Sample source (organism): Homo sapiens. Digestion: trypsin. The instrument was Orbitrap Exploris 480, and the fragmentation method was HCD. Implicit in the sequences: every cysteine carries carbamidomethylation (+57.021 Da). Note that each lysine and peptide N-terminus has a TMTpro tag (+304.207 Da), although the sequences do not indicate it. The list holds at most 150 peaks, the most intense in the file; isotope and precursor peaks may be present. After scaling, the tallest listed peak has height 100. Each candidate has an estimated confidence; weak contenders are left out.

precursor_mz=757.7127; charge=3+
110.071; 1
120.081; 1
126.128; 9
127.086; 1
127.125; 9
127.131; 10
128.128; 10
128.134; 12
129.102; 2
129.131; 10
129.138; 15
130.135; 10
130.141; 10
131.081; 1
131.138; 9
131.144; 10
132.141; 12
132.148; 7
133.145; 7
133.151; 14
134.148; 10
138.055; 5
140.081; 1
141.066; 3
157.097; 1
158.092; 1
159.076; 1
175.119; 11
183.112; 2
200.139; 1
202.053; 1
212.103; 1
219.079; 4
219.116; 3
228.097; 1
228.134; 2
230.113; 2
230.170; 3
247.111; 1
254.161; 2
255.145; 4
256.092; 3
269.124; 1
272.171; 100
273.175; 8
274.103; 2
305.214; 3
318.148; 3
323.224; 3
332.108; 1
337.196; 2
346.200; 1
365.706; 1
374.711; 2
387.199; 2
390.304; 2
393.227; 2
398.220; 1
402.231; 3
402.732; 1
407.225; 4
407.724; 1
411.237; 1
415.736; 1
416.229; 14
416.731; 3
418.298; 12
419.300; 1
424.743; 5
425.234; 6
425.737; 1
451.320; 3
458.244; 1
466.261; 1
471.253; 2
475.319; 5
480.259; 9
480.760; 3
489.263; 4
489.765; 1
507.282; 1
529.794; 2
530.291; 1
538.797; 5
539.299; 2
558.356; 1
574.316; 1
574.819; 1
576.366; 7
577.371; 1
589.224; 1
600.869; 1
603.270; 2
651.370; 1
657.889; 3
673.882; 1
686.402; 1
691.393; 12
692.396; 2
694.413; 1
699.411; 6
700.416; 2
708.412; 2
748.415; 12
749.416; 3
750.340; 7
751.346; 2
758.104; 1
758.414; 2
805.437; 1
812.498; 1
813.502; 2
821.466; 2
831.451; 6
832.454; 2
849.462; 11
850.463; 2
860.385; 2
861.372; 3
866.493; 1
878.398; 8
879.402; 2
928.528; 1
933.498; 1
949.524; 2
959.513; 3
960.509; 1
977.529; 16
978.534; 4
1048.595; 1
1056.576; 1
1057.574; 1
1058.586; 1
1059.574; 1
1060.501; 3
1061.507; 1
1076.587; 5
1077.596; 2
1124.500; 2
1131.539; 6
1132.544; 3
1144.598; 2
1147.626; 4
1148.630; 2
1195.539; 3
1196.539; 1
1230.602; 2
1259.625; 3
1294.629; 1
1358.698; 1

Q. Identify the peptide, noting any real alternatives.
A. IGTDGTQVAM[+15.9949]VQFTDDPR (prob. 0.99)

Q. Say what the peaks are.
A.
| m/z | ion |
|---|---|
| 120.081 | immonium F |
| 126.128 | reporter ion |
| 127.125 | reporter ion |
| 127.131 | reporter ion |
| 128.128 | reporter ion |
| 128.134 | reporter ion |
| 129.131 | reporter ion |
| 129.138 | reporter ion |
| 130.135 | reporter ion |
| 130.141 | reporter ion |
| 131.081 | internal-GT-CO |
| 131.138 | reporter ion |
| 131.144 | reporter ion |
| 132.141 | reporter ion |
| 132.148 | reporter ion |
| 133.145 | reporter ion |
| 133.151 | reporter ion |
| 134.148 | reporter ion |
| 141.066 | internal-GT-H2O |
| 158.092 | y1-NH3 |
| 159.076 | internal-GT |
| 175.119 | y1 |
| 200.139 | internal-QV-CO |
| 212.103 | internal-TQ-H2O |
| 219.079 | internal-AM[+15.9949] |
| 219.116 | internal-M[+15.9949]V-CO |
| 228.134 | internal-QV |
| 230.113 | internal-TQ |
| 247.111 | internal-M[+15.9949]V |
| 254.161 | y2-H2O |
| 255.145 | y2-NH3 |
| 256.092 | internal-GTD-H2O |
| 272.171 | y2 |
| 273.175 | y2 iso1 |
| 274.103 | internal-GTD |
| 305.214 | whole tag |
| 318.148 | internal-VAM[+15.9949] |
| 332.108 | internal-TDD |
| 387.199 | y3 |
| 390.304 | a1 |
| 418.298 | b1 |
| 419.300 | b1 iso1 |
| 475.319 | b2 |
| 558.356 | b3-H2O |
| 576.366 | b3 |
| 577.371 | b3 iso1 |
| 603.270 | y5 |
| 691.393 | b4 |
| 692.396 | b4 iso1 |
| 748.415 | b5 |
| 749.416 | b5 iso1 |
| 750.340 | y6 |
| 751.346 | y6 iso1 |
| 821.466 | a6 |
| 831.451 | b6-H2O |
| 832.454 | b6-H2O iso1 |
| 849.462 | b6 |
| 850.463 | b6 iso1 |
| 860.385 | y7-H2O |
| 861.372 | y7-NH3 |
| 878.398 | y7 |
| 879.402 | y7 iso1 |
| 949.524 | a7 |
| 959.513 | b7-H2O |
| 960.509 | b7-H2O iso1 |
| 977.529 | b7 |
| 978.534 | b7 iso1 |
| 1048.595 | a8 |
| 1058.586 | b8-H2O |
| 1060.501 | y9-CH4SO |
| 1061.507 | y9-CH4SO iso1 |
| 1076.587 | b8 |
| 1077.596 | b8 iso1 |
| 1124.500 | y9 |
| 1131.539 | y10-CH4SO |
| 1132.544 | y10-CH4SO iso1 |
| 1147.626 | b9 |
| 1148.630 | b9 iso1 |
| 1195.539 | y10 |
| 1196.539 | y10 iso1 |
| 1230.602 | y11-CH4SO |

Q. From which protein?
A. Collagen alpha-1(XIV) chain (COL14A1, Q05707), residues 1065 to 1082.